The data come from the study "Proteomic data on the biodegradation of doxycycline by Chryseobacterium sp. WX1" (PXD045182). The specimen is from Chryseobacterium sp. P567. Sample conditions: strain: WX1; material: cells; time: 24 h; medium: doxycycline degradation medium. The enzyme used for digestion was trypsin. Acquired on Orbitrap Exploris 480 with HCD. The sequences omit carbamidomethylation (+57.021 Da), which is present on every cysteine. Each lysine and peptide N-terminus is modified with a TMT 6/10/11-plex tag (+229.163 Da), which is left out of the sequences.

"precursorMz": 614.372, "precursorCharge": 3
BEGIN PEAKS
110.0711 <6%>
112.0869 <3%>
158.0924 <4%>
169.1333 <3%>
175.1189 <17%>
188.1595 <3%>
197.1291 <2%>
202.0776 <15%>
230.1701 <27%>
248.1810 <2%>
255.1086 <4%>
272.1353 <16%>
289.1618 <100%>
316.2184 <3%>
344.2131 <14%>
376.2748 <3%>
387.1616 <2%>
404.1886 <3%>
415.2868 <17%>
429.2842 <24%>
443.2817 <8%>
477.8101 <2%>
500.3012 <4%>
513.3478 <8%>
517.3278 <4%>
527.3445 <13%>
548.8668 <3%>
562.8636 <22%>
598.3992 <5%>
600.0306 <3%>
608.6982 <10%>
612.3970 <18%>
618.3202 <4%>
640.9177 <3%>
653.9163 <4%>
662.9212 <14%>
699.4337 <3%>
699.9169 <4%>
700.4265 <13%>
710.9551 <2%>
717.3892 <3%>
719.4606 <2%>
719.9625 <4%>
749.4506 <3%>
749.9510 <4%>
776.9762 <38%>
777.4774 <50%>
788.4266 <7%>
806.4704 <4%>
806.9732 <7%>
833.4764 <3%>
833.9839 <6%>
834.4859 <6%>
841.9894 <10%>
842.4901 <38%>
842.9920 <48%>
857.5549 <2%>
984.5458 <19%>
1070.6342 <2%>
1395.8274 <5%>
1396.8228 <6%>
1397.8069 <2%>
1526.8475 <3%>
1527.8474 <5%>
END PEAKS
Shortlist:
* NVGKPVAVTLDNR (prob. 0.99)
PTMs: only the fixed ones; Cleavages seen: 12 of 12; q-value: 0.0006; Stretches of unproven order: none
Marked peaks: 175.1189 [y1], 289.1618 [y2], 404.1886 [y3], 618.3202 [y5], 717.3892 [y6], 788.4266 [y7], 984.5458 [y9], 699.9169 [y11++], 749.4506 [y12++], 344.2131 [b1], 443.2817 [b2], 500.3012 [b3], 857.5549 [b4], 429.2842 [b4++], 477.8101 [b5++], 527.3445 [b6++], 562.8636 [b7++], 612.3970 [b8++], 662.9212 [b9++], 719.4606 [b10++], 776.9762 [b11++], 158.0924 [y1-NH3], 272.1353 [y2-NH3], 387.1616 [y3-NH3], 653.9163 [b9-H2O++], 710.9551 [b10-NH3++], 316.2184 [a1], 415.2868 [a2], 608.6982 [precursor-NH3+++], 169.1333 [internal PV-CO], 197.1291 [internal PV], 112.0869 [imm R-NH3], 230.1701 [intact tag], 749.9510 [y12++ isotope], 777.4774 [b11++ isotope]